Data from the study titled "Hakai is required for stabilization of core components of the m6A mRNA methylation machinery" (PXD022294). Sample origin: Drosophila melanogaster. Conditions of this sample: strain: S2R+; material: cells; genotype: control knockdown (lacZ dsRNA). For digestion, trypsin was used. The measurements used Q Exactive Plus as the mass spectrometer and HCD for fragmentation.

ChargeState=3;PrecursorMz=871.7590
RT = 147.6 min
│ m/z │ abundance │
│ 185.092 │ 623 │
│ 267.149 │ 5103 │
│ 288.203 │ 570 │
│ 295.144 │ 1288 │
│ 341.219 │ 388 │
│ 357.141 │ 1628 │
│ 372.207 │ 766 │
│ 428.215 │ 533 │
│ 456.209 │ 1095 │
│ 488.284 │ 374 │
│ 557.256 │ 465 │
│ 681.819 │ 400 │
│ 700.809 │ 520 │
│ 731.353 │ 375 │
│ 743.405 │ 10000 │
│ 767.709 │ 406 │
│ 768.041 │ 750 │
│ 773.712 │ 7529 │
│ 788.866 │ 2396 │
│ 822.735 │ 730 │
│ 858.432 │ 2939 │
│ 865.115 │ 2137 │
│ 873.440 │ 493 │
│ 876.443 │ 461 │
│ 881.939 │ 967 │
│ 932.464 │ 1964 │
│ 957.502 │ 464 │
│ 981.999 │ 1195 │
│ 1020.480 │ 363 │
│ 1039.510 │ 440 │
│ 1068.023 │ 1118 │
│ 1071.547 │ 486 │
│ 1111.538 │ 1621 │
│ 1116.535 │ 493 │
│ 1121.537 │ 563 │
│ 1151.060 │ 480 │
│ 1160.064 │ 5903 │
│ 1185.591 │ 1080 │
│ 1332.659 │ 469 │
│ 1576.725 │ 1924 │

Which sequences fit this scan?
FFPSGDVTTSNKFNNVDPGTVVDR [99%]

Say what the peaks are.
488.284: y(4), 743.405: y(7), 372.207: y(7)^2, 858.432: y(8), 957.502: y(9), 1071.547: y(10), 1185.591: y(11), 1332.659: y(12), 881.939: y(16)^2, 932.464: y(17)^2, 981.999: y(18)^2, 1039.510: y(19)^2, 1068.023: y(20)^2, 1111.538: y(21)^2, 1160.064: y(22)^2, 773.712: y(22)^3, 822.735: y(23)^3, 295.144: b(2), 1151.060: y(22)-H2O^2, 267.149: a(2), 185.092: int PS, 357.141: int PSGD, 456.209: int PSGDV, 557.256: int PSGDVT